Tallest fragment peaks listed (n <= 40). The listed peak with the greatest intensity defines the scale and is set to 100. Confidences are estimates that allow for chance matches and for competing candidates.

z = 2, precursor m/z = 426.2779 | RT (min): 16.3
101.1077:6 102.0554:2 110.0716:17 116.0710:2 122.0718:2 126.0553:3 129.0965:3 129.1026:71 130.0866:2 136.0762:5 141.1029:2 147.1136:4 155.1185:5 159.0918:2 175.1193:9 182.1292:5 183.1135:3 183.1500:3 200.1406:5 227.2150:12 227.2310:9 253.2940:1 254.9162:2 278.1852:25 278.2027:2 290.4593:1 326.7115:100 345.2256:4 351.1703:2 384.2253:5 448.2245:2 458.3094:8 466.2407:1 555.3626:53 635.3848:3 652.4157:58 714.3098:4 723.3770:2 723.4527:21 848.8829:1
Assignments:
101.11,a1
175.12,y1
182.13,b2-H2O
183.11,b2-NH3
200.14,b2
278.19,y5^2
326.71,y6^2
345.23,y3
458.31,y4
555.36,y5
635.38,y6-NH3
652.42,y6
723.45,y7
Best candidate: KAPPLVAR
Certainty: 99%
PTMs: none
Chemical formula: C39H70N12O9
Calculated monoisotopic mass: 850.5389 Da
Bond coverage: 6 of 7
From protein: Sideroflexin-2 isoform X1 (sfxn2, A0AC58GUY0)
Protein's organism: Danio rerio
Neutral mass: 850.541 Da
Residues whose order the peaks leave open: V6-A7

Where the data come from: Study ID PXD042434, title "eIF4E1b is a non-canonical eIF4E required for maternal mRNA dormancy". Taxon: Danio rerio. The proteins had been digested by trypsin. How were the ions fragmented? By HCD.